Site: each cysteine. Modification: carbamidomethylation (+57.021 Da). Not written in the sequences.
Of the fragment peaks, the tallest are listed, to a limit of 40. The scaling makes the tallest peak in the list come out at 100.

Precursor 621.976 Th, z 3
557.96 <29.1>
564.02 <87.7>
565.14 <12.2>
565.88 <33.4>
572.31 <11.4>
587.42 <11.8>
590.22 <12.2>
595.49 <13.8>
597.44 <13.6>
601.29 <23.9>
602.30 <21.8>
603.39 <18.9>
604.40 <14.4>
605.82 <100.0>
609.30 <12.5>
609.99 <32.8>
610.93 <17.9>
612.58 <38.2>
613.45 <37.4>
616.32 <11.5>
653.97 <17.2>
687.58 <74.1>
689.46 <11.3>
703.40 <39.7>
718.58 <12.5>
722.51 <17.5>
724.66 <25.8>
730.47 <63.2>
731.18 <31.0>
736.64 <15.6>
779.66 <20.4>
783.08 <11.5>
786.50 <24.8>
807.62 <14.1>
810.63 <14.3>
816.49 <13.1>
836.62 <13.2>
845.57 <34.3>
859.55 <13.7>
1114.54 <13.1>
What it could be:
- SSPAKPSMDFLTDGSPVK 90%
Mods: none | Calculated monoisotopic mass: 1862.9084 Da | Matched intensity: 24% | Cleavages seen: 6 of 17 | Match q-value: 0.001 | Measured neutral mass: 1862.906 Da | Order not shown by the fragments: P3-M8, D9-F10, T12-D13, G14-V17
Annotation: 564.02 (y16³⁺), 572.31 (b11-H2O²⁺), 616.32 (precursor-H2O³⁺), 689.46 (b13²⁺), 703.40 (y7), 786.50 (b8), 816.49 (y8), 845.57 (y16²⁺), 859.55 (b17²⁺)

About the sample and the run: Origin (species): Magallana gigas. Digest: trypsin. Fragment masses are of low resolution, good to about 0.5 m/z.